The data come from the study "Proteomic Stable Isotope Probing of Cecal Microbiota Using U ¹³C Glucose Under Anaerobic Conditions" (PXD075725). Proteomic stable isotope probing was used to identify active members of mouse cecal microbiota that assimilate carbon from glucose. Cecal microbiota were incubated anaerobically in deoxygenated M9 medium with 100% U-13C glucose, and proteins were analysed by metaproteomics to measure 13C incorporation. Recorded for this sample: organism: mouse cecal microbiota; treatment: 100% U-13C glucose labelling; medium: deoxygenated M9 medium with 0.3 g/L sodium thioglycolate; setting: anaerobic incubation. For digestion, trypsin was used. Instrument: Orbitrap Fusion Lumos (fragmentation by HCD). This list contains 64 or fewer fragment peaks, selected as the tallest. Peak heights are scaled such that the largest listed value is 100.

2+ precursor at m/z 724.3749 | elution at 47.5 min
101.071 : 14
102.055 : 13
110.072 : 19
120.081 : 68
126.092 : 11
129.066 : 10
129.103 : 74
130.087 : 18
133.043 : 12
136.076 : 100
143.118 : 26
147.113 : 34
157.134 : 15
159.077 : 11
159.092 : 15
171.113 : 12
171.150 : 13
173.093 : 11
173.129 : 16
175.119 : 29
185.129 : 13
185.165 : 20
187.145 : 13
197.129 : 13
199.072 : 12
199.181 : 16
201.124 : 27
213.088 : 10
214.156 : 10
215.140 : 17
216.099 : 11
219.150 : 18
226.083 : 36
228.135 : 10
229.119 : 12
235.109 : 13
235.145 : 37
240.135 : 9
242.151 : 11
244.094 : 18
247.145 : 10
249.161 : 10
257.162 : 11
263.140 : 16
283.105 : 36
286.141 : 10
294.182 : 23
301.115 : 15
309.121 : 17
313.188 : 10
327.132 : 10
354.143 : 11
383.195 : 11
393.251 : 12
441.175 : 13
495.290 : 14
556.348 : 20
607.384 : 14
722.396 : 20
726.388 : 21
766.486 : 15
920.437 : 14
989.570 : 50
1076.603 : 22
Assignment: ENGASPDAVTIVFK
Assignment confidence: firm, 99%
PTMs: none; Elemental formula: C64H102N16O22; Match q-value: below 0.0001; Neutral mass: 1446.735 Da; Order not shown by the fragments: E1-N2, P6-V9, T10-I11
What each peak is:
102.055 → a1
120.081 → Imm-F
129.103 → y1-H2O
130.087 → y1-NH3
147.113 → y1
216.099 → a2
226.083 → b2-H2O
244.094 → b2
283.105 → b3-H2O
286.141 → internal DAV
294.182 → y2
301.115 → b3
354.143 → b4-H2O
383.195 → internal PDAV
393.251 → y3
441.175 → b5-H2O
495.290 → y9^2
607.384 → y5
989.570 → y9
1076.603 → y10